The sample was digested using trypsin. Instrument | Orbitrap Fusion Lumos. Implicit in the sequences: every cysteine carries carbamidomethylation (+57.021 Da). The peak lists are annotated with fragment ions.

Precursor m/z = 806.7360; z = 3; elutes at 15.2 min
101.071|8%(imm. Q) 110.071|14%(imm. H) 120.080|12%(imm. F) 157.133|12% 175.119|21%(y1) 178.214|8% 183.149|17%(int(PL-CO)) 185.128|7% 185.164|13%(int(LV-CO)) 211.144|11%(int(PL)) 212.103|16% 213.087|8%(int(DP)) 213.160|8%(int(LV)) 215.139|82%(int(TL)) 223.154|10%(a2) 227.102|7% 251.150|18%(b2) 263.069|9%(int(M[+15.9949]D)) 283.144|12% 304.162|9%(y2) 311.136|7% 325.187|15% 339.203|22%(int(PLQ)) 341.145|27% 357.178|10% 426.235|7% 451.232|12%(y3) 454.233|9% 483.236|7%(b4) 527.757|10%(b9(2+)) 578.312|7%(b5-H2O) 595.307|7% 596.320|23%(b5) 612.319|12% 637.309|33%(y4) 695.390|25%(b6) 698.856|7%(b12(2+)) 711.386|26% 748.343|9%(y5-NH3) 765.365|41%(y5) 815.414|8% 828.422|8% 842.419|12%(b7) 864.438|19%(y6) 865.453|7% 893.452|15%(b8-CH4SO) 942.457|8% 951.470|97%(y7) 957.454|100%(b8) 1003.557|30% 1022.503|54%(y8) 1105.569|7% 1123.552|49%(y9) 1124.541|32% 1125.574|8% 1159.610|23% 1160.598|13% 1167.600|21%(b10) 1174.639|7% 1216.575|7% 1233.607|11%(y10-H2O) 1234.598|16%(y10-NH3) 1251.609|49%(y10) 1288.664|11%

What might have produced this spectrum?
HLMTLVM[+15.9949]DPLQTASVQWFER
Confidence: very high, 98%

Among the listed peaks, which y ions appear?
y1, y2, y3, y4, y5, y6, y7, y8, y9 and y10.

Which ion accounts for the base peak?
That's b8 at m/z 957.454, in other words the first 8 residues (HLMTLVMD), charge 1+.